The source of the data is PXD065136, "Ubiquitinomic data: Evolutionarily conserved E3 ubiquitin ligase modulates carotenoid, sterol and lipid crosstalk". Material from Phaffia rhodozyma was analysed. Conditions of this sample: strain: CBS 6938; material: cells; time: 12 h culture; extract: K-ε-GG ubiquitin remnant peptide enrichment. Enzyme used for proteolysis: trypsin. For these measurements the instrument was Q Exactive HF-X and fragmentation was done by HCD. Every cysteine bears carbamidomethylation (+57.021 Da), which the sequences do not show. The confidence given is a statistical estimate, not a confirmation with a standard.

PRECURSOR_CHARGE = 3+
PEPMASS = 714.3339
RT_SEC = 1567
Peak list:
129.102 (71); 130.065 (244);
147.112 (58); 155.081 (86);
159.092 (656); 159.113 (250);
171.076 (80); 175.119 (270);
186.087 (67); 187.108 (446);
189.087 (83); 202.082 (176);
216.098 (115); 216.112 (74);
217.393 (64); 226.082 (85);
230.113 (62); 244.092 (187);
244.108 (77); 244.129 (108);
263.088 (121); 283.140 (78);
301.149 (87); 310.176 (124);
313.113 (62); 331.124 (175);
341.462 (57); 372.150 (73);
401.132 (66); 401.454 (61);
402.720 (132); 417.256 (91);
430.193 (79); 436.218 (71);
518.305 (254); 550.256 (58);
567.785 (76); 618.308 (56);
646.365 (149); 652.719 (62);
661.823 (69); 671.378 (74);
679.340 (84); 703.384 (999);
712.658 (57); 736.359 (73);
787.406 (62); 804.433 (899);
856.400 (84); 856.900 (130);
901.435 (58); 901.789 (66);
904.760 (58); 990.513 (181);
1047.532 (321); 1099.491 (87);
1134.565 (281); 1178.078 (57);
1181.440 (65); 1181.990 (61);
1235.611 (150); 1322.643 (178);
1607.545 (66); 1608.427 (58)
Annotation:
175.119 y1
417.256 y2
518.305 y3
646.365 y4
703.384 y5
804.433 y6
402.720 y6^2
990.513 y7
1047.532 y8
1134.565 y9
567.785 y9^2
1235.611 y10
618.308 y10^2
1322.643 y11
661.823 y11^2
856.400 y15^2
187.108 b2
301.149 b3
430.193 b4
787.406 y6-NH3
283.140 b3-H2O
159.113 a2
171.076 int(ST-H2O)
186.087 int(GQ)
189.087 int(ST)
202.082 int(SN)
216.098 int(NE-CO)
216.112 int(GW-CO)
226.082 int(NE-H2O)
230.113 int(QT)
244.092 int(NE)
244.108 int(GW)
313.113 int(SNE-H2O)
331.124 int(SNE)
159.092 immonium W
856.900 y15^2 isotope
ID: VSNESNSTSTSGWTGQTK(+114.04)R
Match confidence: near certain
Mods: a diglycine remnant of ubiquitin on K18
Elemental formula: C85H137N29O36
Share of listed intensity explained: 77%
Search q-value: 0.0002
Protein: Ph domain protein (A0A0F7SI44)
Residues: 1069-1087
Taxon: Phaffia rhodozyma
Precursor neutral mass: 2139.980 Da
Order taken from the database: V1-S2, S5-T8